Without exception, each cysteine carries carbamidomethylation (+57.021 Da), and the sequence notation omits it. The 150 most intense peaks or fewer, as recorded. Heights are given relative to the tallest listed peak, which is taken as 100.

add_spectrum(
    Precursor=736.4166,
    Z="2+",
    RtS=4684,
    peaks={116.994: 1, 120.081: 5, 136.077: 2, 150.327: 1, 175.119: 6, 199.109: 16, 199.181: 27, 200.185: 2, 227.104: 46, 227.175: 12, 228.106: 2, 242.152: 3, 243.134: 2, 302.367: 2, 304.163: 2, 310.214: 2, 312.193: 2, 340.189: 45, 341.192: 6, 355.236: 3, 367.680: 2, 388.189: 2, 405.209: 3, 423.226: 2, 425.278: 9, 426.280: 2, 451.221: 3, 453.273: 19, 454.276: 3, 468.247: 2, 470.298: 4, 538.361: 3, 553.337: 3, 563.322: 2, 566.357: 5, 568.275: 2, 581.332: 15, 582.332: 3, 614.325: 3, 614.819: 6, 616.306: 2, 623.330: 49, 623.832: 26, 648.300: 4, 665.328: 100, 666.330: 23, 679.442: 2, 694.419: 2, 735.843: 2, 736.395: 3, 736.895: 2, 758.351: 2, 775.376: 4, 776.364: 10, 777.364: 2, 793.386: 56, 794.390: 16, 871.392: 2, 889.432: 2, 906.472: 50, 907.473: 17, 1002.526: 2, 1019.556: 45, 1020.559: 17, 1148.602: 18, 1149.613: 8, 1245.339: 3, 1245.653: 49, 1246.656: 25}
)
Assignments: 175.119 y1 +R; 304.163 y2 +E; 405.209 y3 +T; 568.275 y4 +Y; 665.328 y5 +P; 793.386 y6 +Q; 906.472 y7 +L; 1019.556 y8 +L; 1148.602 y9 +E; 1245.653 y10 +P; 623.330 y10(2+); 227.175 b2 +LL; 453.273 b4 +PE; 566.357 b5 +L; 679.442 b6 +L; 648.300 y5-NH3; 775.376 y6-H2O; 776.364 y6-NH3; 1002.526 y8-NH3; 614.325 y10-H2O(2+); 614.819 y10-NH3(2+); 199.181 a2; 425.278 a4; 538.361 a5; 199.109 int. PE-CO; 227.104 int. PE; 242.152 int. LQ; 243.134 int. EL; 340.189 int. LPE; 355.236 int. LLQ; 581.332 int. PELLQ; 136.077 Y immonium; 200.185 a2+i; 228.106 int. PE+i; 341.192 int. LPE+i; 426.280 a4+i; 454.276 b4+i; 582.332 int. PELLQ+i; 623.832 y10(2+)+i; 666.330 y5+i; 777.364 y6-NH3+i; 794.390 y6+i; 907.473 y7+i; 1020.559 y8+i; 1149.613 y9+i; 1246.656 y10+i
Putative IDs:
1. LLPELLQPYTER | 99%
Modifications: none
Formula: C68H110N16O20
Mass error: +7.1 ppm
Cleavages seen: 10 of 11
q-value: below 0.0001
From protein: Bifunctional coenzyme A synthase (COASY, Q13057)
Location: 236-247
Species: Homo sapiens
Order taken from the database: none

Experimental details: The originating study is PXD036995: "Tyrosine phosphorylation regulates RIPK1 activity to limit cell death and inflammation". The sample material stems from Homo sapiens. Recorded for this sample: strain: HEK293T; material: cells; genotype: overexpression of Flag-tagged human RIPK1; treatment: anti-Flag pull-down of Flag-RIPK1; extract: anti-Flag immunoprecipitate, in-gel tryptic digest. The enzyme used for digestion was trypsin. Precursors were fragmented using HCD; instrument: Orbitrap Fusion.